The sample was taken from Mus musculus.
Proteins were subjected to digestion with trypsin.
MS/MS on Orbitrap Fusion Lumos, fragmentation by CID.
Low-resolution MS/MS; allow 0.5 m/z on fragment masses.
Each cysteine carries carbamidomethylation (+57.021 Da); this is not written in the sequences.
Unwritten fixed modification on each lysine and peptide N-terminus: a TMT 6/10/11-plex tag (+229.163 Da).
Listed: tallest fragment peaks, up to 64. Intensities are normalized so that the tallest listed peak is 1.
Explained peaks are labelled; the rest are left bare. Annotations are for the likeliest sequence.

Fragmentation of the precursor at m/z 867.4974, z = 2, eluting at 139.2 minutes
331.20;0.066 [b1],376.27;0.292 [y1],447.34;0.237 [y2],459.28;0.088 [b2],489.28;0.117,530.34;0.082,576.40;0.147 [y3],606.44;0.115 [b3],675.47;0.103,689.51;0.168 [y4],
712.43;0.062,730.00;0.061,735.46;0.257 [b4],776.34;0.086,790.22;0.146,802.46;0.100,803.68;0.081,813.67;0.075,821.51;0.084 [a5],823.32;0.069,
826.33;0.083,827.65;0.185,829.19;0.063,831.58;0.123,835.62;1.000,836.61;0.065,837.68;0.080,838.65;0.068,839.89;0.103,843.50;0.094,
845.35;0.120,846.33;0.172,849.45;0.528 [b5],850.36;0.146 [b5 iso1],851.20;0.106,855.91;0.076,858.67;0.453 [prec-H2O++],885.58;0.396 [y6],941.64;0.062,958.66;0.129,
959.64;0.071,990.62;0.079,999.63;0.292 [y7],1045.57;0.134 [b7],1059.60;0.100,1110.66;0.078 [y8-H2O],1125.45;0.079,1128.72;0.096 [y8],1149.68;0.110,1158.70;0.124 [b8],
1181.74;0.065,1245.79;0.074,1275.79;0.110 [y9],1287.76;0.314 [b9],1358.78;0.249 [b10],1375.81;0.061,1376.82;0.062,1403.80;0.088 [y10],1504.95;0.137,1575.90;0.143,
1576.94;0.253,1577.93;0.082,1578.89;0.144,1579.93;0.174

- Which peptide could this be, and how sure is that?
  TQFENPVLEAK [secure]

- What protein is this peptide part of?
  Membrane-associated guanylate kinase, WW and PDZ domain-containing protein 2 (Magi2, Q9WVQ1), residues 373 to 383 (not unique: other genes encoding it, 1).

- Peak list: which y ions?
  y1, y2, y3, y4, y6, y7, y8, y9 and y10.